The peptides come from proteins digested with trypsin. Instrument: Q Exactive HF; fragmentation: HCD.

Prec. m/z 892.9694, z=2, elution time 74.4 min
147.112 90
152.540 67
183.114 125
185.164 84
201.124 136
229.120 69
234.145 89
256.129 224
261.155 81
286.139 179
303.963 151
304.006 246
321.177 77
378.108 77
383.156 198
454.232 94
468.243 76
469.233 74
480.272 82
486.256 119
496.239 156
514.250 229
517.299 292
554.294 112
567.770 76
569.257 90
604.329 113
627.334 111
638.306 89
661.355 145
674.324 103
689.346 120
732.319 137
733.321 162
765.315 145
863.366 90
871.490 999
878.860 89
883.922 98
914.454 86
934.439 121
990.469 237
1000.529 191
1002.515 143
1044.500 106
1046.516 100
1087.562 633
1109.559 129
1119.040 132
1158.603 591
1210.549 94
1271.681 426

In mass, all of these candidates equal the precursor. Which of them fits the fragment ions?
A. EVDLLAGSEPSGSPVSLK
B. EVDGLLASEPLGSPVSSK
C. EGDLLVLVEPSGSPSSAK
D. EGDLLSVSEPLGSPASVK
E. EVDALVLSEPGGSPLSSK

B: EVDGLLASEPLGSPVSSK.

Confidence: 99%
What each peak is:
- 871.49: y9
- 1087.56: y11
- 1158.60: y12
- 1271.68: y13
- 517.30: y5
- 514.25: b5
- 383.16: b4-H2O
- 1000.53: y10
- 286.14: internal DGL
- 496.24: b5-H2O
- 661.36: y7
- 201.12: a2
- 486.26: a5
- 604.33: y6
- 627.33: b6
- 147.11: y1
- 234.15: y2
- 914.45: b9
- 321.18: y3
- 229.12: b2